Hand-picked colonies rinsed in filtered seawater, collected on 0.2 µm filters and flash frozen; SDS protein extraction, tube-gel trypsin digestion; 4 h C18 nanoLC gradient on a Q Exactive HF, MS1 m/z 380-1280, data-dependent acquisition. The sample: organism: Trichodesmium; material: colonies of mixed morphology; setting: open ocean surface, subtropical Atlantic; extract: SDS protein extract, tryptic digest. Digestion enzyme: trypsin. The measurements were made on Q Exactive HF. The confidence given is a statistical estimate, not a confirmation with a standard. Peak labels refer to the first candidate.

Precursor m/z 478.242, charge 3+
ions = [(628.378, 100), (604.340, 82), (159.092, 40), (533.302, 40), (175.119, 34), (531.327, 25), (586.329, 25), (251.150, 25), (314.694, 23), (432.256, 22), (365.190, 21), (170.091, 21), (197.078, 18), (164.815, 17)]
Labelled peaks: y1 at 175.119, y3 at 432.256, y4 at 533.302, y5 at 604.340, b2 at 251.150, b3 at 365.190, y5-H2O at 586.329, W immonium at 159.092
Shortlist: {"IHNMFWATKER": "99%"}
Elemental formula: C65H97N19O16S | Explained intensity: 59% | Bond coverage: 6 of 10 | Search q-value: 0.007 | Neutral mass: 1431.704 Da